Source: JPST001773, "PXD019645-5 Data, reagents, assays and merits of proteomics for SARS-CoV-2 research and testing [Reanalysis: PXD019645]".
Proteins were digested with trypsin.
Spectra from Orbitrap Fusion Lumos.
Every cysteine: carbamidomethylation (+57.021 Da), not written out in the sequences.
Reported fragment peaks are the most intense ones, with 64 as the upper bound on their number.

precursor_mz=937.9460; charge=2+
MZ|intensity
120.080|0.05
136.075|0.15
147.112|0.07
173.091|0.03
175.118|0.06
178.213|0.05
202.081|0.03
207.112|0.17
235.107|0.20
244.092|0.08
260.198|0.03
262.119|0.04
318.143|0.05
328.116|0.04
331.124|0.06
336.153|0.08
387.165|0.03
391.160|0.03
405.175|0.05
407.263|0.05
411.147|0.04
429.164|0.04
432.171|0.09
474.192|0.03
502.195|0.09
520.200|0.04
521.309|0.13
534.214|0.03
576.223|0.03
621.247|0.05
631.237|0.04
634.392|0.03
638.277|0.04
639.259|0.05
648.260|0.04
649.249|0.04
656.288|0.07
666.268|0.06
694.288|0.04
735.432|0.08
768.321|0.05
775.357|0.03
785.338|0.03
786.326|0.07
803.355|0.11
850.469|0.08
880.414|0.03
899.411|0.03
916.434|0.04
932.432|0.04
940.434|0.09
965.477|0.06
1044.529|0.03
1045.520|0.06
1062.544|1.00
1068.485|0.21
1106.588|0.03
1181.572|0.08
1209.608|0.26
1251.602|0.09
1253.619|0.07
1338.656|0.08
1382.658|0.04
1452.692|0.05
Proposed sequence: YATSNEFPDDTLNFIK
Certainty: 99%
Calculated mass: 1873.8734 Da | Explained intensity: 67% | Backbone bonds with an ion: 14 of 15 | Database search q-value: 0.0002 | Order taken from the database: Y1-A2
Peak labels: 120.08 imm F, 136.08 imm Y, 147.11 y1, 173.09 internal-AT, 202.08 internal-SN, 207.11 a2, 235.11 b2, 244.09 internal-NE, 260.20 y2, 262.12 internal-NF, 318.14 b3-H2O, 331.12 internal-SNE, 336.15 b3, 391.16 internal-NEF, 405.18 b4-H2O, 407.26 y3, 432.17 internal-TSNE, 520.20 b5-NH3, 521.31 y4, 634.39 y5, 638.28 a6, 648.26 b6-H2O, 649.25 b6-NH3, 656.29 internal-PDDTLN, 666.27 b6, 735.43 y6, 850.47 y7, 965.48 y8, 1044.53 y9-H2O, 1045.52 y9-NH3, 1062.54 y9, 1209.61 y10, 1338.66 y11, 1452.69 y12